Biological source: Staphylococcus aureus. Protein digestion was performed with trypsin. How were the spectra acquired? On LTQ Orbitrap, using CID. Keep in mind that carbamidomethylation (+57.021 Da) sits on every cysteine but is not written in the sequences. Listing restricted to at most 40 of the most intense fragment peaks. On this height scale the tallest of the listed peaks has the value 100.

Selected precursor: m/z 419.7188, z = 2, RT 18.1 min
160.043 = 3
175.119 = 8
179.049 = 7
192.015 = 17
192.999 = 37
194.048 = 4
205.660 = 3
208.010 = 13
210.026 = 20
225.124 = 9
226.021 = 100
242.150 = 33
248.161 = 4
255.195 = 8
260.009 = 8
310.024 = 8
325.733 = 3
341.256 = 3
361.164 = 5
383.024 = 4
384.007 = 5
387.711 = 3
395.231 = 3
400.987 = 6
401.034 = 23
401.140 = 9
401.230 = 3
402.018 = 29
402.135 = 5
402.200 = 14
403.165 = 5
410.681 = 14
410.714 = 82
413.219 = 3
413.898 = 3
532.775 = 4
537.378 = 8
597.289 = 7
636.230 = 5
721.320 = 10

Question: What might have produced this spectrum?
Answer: QLSDFTK (probable, 85%)

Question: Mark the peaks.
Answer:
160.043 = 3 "?"
175.119 = 8 "?"
179.049 = 7 "?"
192.015 = 17 "?"
192.999 = 37 "?"
194.048 = 4 "?"
205.660 = 3 "?"
208.010 = 13 "?"
210.026 = 20 "?"
225.124 = 9 "b2-NH3"
226.021 = 100 "?"
242.150 = 33 "b2"
248.161 = 4 "y2"
255.195 = 8 "?"
260.009 = 8 "?"
310.024 = 8 "?"
325.733 = 3 "?"
341.256 = 3 "?"
361.164 = 5 "?"
383.024 = 4 "?"
384.007 = 5 "?"
387.711 = 3 "?"
395.231 = 3 "y3"
400.987 = 6 "?"
401.034 = 23 "?"
401.140 = 9 "?"
401.230 = 3 "?"
402.018 = 29 "?"
402.135 = 5 "?"
402.200 = 14 "?"
403.165 = 5 "?"
410.681 = 14 "?"
410.714 = 82 "precursor-H2O++"
413.219 = 3 "?"
413.898 = 3 "?"
532.775 = 4 "?"
537.378 = 8 "?"
597.289 = 7 "y5"
636.230 = 5 "?"
721.320 = 10 "?"

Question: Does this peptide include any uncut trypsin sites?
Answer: No site was missed.

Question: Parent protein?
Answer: RpiR family transcriptional regulator (ybbH_3, A0AAX2K0U3), residues 12 to 18 (shared; other genes: 5).

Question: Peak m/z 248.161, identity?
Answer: At m/z 248.161 the ion is y2, which denotes the last 2 residues (TK), charge 1+.

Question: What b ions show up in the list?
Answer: b2.